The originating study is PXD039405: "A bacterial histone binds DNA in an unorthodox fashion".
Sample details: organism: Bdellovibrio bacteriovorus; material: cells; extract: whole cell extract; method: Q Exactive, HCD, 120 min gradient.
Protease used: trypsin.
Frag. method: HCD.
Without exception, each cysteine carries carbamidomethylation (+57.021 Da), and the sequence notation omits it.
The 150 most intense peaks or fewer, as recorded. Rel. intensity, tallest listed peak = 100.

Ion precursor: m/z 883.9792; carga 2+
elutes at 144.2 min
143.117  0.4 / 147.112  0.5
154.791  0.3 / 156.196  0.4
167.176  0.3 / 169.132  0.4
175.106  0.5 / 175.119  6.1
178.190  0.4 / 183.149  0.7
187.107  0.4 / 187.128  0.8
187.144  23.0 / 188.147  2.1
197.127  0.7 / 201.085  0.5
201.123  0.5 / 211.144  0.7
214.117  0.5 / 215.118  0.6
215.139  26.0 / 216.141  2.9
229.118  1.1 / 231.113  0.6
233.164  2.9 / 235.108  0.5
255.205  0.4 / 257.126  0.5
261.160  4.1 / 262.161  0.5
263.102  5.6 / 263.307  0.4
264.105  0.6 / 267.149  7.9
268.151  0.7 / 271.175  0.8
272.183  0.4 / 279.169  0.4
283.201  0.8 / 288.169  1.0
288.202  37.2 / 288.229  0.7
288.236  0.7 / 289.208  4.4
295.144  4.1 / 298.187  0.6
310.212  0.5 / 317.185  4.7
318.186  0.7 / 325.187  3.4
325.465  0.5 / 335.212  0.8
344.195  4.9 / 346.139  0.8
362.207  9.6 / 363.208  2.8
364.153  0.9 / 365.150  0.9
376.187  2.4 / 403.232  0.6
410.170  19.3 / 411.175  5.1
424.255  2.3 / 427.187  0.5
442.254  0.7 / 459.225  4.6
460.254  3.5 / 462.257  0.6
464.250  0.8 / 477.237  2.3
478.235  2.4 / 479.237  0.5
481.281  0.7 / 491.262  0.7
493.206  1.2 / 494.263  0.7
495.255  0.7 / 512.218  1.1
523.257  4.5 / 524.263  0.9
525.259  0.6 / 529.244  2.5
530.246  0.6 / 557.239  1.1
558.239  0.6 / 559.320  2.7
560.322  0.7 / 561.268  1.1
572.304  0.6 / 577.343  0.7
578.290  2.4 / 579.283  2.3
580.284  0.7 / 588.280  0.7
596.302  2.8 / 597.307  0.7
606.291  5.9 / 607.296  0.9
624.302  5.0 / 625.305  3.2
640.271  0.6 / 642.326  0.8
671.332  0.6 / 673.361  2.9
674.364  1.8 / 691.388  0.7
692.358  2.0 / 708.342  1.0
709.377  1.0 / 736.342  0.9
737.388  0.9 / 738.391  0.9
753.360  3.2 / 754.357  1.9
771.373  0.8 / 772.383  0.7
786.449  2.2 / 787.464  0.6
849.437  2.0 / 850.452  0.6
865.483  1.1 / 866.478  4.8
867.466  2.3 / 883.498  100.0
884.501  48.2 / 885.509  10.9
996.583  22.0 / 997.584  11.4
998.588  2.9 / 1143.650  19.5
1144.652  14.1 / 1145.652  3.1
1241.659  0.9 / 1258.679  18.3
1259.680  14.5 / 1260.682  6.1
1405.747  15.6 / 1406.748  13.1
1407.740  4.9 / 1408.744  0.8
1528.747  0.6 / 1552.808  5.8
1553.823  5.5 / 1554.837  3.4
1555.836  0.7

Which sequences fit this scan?
TLFFDFLPLNVGDIR
Certainty: 99%
Runners-up: -

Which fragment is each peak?
* 175.119 = y1
* 183.149 = internal LP-CO
* 187.144 = a2
* 188.147 = a2 M+1
* 197.127 = b2-H2O
* 201.123 = internal DI-CO
* 211.144 = internal LP
* 214.117 = internal NV
* 215.139 = b2
* 216.141 = b2 M+1
* 229.118 = internal DI
* 233.164 = internal LF-CO
* 235.108 = internal FD-CO
* 261.160 = internal LF
* 262.161 = internal LF M+1
* 263.102 = internal FD
* 264.105 = internal FD M+1
* 267.149 = internal FF-CO
* 268.151 = internal FF-CO M+1
* 271.175 = y2-NH3
* 288.202 = y2
* 289.208 = y2 M+1
* 295.144 = internal FF
* 325.187 = internal PLN
* 344.195 = b3-H2O
* 362.207 = b3
* 363.208 = b3 M+1
* 376.187 = internal DFL
* 403.232 = y3
* 410.170 = internal FFD
* 411.175 = internal FFD M+1
* 424.255 = internal PLNV
* 442.254 = y8^2
* 460.254 = y4
* 491.262 = b4-H2O
* 523.257 = internal LFFD
* 524.263 = internal LFFD M+1
* 557.239 = internal FFDF
* 558.239 = internal FFDF M+1
* 559.320 = y5
* 560.322 = y5 M+1
* 596.302 = internal PLNVGD
* 597.307 = internal PLNVGD M+1
* 606.291 = b5-H2O
* 607.296 = b5-H2O M+1
* 624.302 = b5
* 625.305 = b5 M+1
* 673.361 = y6
* 674.364 = y6 M+1
* 753.360 = b6-H2O
* 754.357 = b6-H2O M+1
* 771.373 = b6
* 772.383 = b6 M+1
* 786.449 = y7
* 865.483 = y8-H2O
* 866.478 = y8-NH3
* 996.583 = y9
* 997.584 = y9 M+1
* 998.588 = y9 M+2
* 1143.650 = y10
* 1144.652 = y10 M+1
* 1145.652 = y10 M+2
* 1241.659 = y11-NH3
* 1258.679 = y11
* 1259.680 = y11 M+1
* 1260.682 = y11 M+2
* 1405.747 = y12
* 1406.748 = y12 M+1
* 1407.740 = y12 M+2
* 1408.744 = y12 M+3
* 1552.808 = y13
* 1553.823 = y13 M+1
* 1554.837 = y13 M+2
* 1555.836 = y13 M+3

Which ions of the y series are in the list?
y1, y2, y3, y4, y5, y6, y7, y8, y9, y10, y11, y12 and y13.

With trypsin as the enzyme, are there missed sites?
Zero missed sites.

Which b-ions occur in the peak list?
b2, b3, b5 and b6.